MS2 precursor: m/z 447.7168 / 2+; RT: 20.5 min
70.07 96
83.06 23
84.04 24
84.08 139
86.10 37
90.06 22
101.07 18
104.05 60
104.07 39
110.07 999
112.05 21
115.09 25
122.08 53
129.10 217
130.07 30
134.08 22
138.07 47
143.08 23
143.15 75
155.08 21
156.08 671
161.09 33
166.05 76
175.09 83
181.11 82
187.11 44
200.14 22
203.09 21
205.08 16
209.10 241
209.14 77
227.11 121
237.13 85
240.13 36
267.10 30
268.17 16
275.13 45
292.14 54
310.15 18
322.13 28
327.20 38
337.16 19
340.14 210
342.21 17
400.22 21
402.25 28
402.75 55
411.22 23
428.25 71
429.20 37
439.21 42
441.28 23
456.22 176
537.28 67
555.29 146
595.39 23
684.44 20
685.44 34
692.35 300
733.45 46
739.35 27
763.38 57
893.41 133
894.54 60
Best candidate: MAHVTQAH, confident, 99%
Theoretical neutral mass: 893.4178 Da; Mass error: +1.4 ppm; Protein match: Ataxin-2-like protein (ATXN2L, Q8WWM7); Location: 960-967; Precursor neutral mass: 893.419 Da
Assigned peaks:
70.07 96 none
83.06 23 none
84.04 24 immonium Q-NH3
84.08 139 none
86.10 37 none
90.06 22 none
101.07 18 immonium Q
104.05 60 immonium M
104.07 39 none
110.07 999 immonium H
112.05 21 none
115.09 25 none
122.08 53 none
129.10 217 none
130.07 30 none
134.08 22 none
138.07 47 y1-H2O
143.08 23 none
143.15 75 none
155.08 21 none
156.08 671 y1
161.09 33 none
166.05 76 none
175.09 83 a2
181.11 82 none
187.11 44 none
200.14 22 none
203.09 21 b2
205.08 16 none
209.10 241 y2-H2O
209.14 77 int. HV-CO
227.11 121 y2
237.13 85 int. HV
240.13 36 none
267.10 30 none
268.17 16 none
275.13 45 none
292.14 54 none
310.15 18 none
322.13 28 b3-H2O
327.20 38 none
337.16 19 y3-H2O
340.14 210 b3
342.21 17 none
400.22 21 int. VTQA
402.25 28 none
402.75 55 none
411.22 23 a4
428.25 71 none
429.20 37 none
439.21 42 b4
441.28 23 none
456.22 176 y4
537.28 67 y5-H2O
555.29 146 y5
595.39 23 none
684.44 20 none
685.44 34 none
692.35 300 y6
733.45 46 none
739.35 27 b7
763.38 57 y7
893.41 133 none
894.54 60 none

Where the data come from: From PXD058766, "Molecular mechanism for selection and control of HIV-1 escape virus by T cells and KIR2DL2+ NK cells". The study's record names Homo sapiens and Human immunodeficiency virus 1. The sample: strain: CD4.221-C*12:02; material: B lymphoblastoid cells; treatment: HIV-1 NL4-3 PolV472A infection; genotype: virus Pol V472A mutant; time: 3 days post infection; extract: HLA class I peptides (W6/32 immunoprecipitation); fraction: odd fraction pool. Protease digestion: not performed. For these measurements the instrument was Q Exactive HF.